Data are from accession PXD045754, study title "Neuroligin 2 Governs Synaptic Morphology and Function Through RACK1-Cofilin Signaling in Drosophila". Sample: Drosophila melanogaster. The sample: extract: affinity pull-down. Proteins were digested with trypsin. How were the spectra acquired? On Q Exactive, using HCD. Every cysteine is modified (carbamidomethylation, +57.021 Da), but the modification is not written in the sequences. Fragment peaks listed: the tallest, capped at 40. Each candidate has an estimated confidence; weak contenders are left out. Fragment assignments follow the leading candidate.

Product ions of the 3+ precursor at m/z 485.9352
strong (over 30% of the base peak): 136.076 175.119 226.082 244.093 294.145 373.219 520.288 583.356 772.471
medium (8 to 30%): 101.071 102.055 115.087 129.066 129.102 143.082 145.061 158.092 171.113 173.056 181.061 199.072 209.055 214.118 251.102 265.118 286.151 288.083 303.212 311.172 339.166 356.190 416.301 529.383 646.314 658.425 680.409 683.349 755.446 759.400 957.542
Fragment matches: 175.119 (y1+ +R), 303.212 (y2+ +K), 416.301 (y3+ +L), 529.383 (y4+ +L), 658.425 (y5+ +E), 772.471 (y6+ +N), 957.542 (y8+ +GQ), 244.093 (b2+ +EN), 158.092 (y1-NH3+), 755.446 (y6-NH3+), 226.082 (b2-H2O+), 339.166 (b3-H2O+), 102.055 (a1+), 101.071 (Q immonium)
First choice: ENIAAGQNELLKR
Probability: 0.99
Next best: none close
Modifications: none
Theoretical neutral mass: 1454.7841 Da
Precursor error: -0.3 ppm
Cleavages seen: 8 of 12
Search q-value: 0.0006
Stretches of unproven order: E1-N2, I3-A5, G6-Q7